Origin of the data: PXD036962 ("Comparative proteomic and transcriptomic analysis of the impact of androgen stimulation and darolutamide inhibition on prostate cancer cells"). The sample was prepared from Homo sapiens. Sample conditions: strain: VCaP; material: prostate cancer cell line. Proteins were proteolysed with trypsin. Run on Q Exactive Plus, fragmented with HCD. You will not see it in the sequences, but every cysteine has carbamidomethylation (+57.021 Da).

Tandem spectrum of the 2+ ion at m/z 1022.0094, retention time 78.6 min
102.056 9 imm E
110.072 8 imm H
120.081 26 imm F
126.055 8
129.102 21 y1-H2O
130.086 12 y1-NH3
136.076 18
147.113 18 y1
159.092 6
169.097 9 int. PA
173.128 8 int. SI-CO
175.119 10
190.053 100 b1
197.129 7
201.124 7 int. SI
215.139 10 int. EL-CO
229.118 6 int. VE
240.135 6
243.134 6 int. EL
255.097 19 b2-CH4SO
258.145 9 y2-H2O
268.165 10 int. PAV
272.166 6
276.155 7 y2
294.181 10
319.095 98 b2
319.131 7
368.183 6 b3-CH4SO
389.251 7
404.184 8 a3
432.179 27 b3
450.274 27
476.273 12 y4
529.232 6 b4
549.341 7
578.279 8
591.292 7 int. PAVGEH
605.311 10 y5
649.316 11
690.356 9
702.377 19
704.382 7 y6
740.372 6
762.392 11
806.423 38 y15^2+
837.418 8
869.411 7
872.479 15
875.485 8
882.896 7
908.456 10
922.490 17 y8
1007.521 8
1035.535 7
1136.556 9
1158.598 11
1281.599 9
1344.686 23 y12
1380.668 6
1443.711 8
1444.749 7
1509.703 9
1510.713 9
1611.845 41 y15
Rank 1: (ac)-M(ox)ELPAVGEHVFAVESIEK, secure, 99%
Mods: acetylation on the N-terminus and oxidation on M1
Error: +0.6 ppm
Share of listed intensity explained: 65%
Bonds covered: 11 of 17
Protein match: E3 SUMO-protein ligase CBX4 (CBX4, O00257)
Neutral mass: 2042.004 Da